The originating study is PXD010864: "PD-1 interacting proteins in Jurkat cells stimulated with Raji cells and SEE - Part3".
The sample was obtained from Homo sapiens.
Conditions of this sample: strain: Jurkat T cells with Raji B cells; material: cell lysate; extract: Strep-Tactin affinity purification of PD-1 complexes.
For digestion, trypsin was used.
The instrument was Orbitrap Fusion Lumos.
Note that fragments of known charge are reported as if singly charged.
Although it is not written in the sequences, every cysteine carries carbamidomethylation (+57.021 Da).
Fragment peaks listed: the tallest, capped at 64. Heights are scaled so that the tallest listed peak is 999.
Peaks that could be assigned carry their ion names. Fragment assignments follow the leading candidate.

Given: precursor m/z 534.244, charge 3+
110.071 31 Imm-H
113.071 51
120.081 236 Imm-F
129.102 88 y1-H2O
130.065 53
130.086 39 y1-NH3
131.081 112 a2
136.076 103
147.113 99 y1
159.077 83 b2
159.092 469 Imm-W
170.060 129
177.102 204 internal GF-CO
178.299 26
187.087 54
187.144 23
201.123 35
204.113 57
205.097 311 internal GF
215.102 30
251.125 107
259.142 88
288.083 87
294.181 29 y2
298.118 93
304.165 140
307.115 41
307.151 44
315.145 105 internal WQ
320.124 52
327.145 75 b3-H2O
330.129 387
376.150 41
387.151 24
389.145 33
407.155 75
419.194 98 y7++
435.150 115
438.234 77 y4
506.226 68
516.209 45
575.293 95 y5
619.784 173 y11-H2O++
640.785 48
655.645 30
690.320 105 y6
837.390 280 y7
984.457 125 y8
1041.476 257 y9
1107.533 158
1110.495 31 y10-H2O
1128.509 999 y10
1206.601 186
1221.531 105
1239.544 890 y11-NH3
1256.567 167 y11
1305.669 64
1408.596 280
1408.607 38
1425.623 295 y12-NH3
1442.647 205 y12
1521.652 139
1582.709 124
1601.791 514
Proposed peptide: GTWQSGFFDHGSFK
Confidence: high, 99%
Runners-up: none
Mods: none
Calculated mass: 1599.7106 Da
From protein: Acetyl-CoA carboxylase 2 (ACACB, O00763)
Residues: 2059-2072
Taxon: Homo sapiens